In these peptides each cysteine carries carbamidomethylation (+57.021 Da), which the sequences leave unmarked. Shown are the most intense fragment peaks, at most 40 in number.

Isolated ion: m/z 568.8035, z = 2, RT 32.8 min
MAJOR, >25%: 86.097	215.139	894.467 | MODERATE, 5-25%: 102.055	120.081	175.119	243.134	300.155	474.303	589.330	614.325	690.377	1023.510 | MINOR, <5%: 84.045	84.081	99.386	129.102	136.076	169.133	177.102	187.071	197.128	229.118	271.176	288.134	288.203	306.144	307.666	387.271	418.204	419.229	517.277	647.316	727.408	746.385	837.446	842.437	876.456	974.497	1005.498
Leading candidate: IEGFTDSVIR
Probability correct: 99%
Mods: none
Molecular formula: C50H81N13O17
Calculated mass: 1135.5873 Da
Intensity explained: 88%
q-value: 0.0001
Neutral mass: 1135.592 Da
Stretches of unproven order: none
Peak annotations: 84.045 is imm E-18 | 86.097 is imm L/I | 102.055 is imm E | 120.081 is imm F | 175.119 is y1 | 187.071 is int EG | 215.139 is a2 | 243.134 is b2 | 271.176 is y2-17 | 288.134 is int GFT-18 | 288.203 is y2 | 300.155 is b3 | 306.144 is int GFT | 387.271 is y3 | 419.229 is y7^2 | 474.303 is y4 | 589.330 is y5 | 690.377 is y6 | 837.446 is y7 | 876.456 is y8-18 | 894.467 is y8 | 1005.498 is y9-18 | 1023.510 is y9

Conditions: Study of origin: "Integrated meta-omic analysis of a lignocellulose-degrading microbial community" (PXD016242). Conditions of this sample: organism: SEM1b microbial consortium (Ruminiclostridium thermocellum, Coprothermobacter proteolyticus, Methanothermobacter thermautotrophicus and others); material: cells from culture; medium: spruce cellulose medium; time: 23 h. The digest was prepared with trypsin. Fragmentation: HCD; instrument: Q Exactive.